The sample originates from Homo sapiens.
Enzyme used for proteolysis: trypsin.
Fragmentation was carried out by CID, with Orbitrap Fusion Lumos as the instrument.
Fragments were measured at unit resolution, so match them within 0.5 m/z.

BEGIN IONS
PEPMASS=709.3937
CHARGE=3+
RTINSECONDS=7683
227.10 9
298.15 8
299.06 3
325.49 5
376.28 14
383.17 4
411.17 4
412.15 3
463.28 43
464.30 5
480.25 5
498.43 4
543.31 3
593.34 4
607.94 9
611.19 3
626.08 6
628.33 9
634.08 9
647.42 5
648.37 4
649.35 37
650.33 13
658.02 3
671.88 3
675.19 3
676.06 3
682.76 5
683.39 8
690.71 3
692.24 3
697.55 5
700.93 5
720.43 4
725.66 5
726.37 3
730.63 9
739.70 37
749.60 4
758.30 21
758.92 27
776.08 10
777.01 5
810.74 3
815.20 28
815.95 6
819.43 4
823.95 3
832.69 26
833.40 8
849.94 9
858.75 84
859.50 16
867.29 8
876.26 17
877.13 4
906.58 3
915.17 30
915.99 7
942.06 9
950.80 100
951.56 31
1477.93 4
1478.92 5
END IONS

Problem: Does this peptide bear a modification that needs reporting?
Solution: Yep: a TMT 6/10/11-plex tag on K17.

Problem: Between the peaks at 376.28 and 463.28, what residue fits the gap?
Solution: The spacing comes out at 87.00. That corresponds to serine (S), residue mass 87.03.

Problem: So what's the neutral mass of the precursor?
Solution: A neutral mass of 2125.159 Da follows from (m/z − 1.00728) × 3.

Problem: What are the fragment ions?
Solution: y1 376.28 | y2 463.28 | y3 649.35 | y4 720.43 | y5 833.40 | y7++ 543.31 | y8++ 607.94 | y10++ 700.93 | y11++ 758.30 | y12++ 815.20 | y13++ 858.75 | y14++ 915.17 | y15++ 950.80 | y15+++ 634.08 | b2 227.10 | b3 298.15 | b4 411.17 | b5 498.43 | b7 726.37 | b12++ 647.42 | b14++ 739.70 | b15++ 832.69 | b16++ 876.26 | b5-H2O 480.25 | b6-H2O 593.34 | b14-H2O++ 730.63 | y15-H2O+++ or y15-NH3+++ 628.33 | y13-NH3++ or y13-H2O++ 849.94 | y2 M+1 464.30 | y3 M+1 650.33

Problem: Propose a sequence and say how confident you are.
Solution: {"LIALSIDSVEDHLAWSK[+229.1629]": "very high, 99%"}

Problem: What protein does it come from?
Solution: Peroxiredoxin-6 (PRDX6, P30041), residues 68 to 84.

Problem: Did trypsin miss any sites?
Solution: Missed sites: 0.

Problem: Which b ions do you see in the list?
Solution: b2, b3, b4, b5, b7, b12, b14, b15 and b16.

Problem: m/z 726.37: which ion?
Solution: At m/z 726.37: b7, corresponding to the first 7 residues (LIALSID), charge 1+.